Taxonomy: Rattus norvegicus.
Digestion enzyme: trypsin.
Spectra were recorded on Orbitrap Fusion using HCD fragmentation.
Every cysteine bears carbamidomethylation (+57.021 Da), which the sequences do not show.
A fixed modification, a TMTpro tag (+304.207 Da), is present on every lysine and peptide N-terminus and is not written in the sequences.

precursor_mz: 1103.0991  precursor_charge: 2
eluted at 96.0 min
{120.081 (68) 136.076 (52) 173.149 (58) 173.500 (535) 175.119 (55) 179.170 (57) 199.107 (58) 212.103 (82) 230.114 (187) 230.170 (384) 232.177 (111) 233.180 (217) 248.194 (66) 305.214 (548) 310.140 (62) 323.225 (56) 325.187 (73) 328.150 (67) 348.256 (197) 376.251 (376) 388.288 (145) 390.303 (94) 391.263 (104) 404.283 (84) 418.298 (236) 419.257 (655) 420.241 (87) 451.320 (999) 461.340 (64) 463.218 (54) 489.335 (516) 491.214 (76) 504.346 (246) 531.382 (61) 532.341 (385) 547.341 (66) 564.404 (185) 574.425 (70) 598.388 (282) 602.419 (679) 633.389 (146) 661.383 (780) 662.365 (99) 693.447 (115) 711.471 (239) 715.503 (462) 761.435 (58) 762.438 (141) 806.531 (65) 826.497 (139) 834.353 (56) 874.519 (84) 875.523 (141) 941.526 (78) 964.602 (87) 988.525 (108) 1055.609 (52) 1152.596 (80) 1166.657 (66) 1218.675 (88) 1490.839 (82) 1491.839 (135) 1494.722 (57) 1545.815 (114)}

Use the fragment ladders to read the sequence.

The uncharged mass of the precursor at m/z 1103.0991 (2+) is 2204.184 Da.

Take water plus a proton (19.018) as the start and read the y series from the C-terminus:
y1 451.320: +432.302 = K(+304.21)
y2 598.388: +147.068 = F
y3 711.471: +113.083 = L/I
y4 826.497: +115.026 = D
y5 941.526: +115.029 = D
Step from the final y ion to the whole peptide (MH+): 1263.66 = a gap that this step does not resolve

The b ions, taken from the N-terminus, build up from a proton (1.007):
b1 419.257: +418.250 = N with the terminal +304.21
b2 532.341: +113.084 = L/I
b3 661.383: +129.042 = E
b 988.525: +327.142 = a gap that this step does not resolve
b 1494.722: +506.197 = a gap that this step does not resolve
Difference between MH+ less water and the last b ion: 692.46 = a gap that this step does not resolve

Between the cleavages of b 988.525 and y 941.526, by the precursor mass: 276.15 = a gap consistent with L/I + Y

Result: NLE(327.142 Da)(276.15 Da)DDLFK, incomplete where a mass is shown. Each L may be isoleucine.

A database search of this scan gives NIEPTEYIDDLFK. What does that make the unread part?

327.142: PTE, 327.143 by calculation
276.15: YI, 276.147 by calculation
Its calculated mass is 2204.186 Da, and the precursor gives 2204.184.

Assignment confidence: 99%
Ions assigned: y1 451.32; y2 598.39; y3 711.47; y4 826.50; y5 941.53; b1 419.26; b2 532.34; b3 661.38; b6 988.53; b10 1494.72; a1 391.26; a2 504.35; a3 633.39; int(EPT-H2O) 310.14; int(EPT) 328.15; int(PTEY) 491.21; F immonium 120.08; Y immonium 136.08; tag ion 305.21